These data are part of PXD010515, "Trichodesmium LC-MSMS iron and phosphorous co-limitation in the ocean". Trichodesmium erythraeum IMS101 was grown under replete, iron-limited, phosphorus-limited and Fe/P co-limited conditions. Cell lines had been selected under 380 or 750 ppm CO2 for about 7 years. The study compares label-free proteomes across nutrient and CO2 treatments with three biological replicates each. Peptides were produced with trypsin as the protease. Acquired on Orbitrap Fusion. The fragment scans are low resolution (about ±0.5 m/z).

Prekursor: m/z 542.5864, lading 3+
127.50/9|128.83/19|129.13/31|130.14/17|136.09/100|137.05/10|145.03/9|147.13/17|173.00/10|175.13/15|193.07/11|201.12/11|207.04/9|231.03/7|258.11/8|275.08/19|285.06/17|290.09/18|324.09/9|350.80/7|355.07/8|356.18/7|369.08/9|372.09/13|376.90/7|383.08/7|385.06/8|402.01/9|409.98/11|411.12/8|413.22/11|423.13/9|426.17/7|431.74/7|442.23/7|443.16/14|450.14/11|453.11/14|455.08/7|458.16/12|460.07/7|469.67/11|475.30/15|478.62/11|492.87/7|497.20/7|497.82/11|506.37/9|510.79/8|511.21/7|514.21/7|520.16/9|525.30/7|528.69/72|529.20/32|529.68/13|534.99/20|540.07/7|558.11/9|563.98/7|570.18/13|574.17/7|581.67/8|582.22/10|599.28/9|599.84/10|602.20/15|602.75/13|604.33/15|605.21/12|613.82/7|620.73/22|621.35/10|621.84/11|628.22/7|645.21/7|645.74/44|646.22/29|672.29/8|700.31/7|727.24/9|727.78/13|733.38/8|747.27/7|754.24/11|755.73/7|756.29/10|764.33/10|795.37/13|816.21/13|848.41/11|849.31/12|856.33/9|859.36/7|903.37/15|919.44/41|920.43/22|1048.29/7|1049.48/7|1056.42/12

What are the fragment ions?
147.13 [y1 +K], 275.08 [y2 +K], 475.30 [y4 +SL], 604.33 [y5 +E], 733.38 [y6 +E], 848.41 [y7 +D], 919.44 [y8 +A], 1056.42 [y9 +H], 528.69 [y9^2+], 602.20 [y10^2+ +F], 645.74 [y11^2+ +S], 727.78 [y12^2+ +Y], 756.29 [y13^2+ +G], 173.00 [b2 +DG], 423.13 [b4 +YS], 570.18 [b5 +F], 129.13 [y1-H2O], 258.11 [y2-NH3], 145.03 [a2], 136.09 [imm. Y], 920.43 [y8 isotope]

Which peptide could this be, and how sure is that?
DGYSFHADEESLKK [0.99]

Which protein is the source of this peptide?
Proline--tRNA ligase (proS, Q116D3), residues 162 to 175.

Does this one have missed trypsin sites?
Number missed: 1, directly after K13.

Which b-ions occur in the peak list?
b2, b4 and b5.

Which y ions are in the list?
y1, y2, y4, y5, y6, y7, y8, y9, y10, y11, y12 and y13.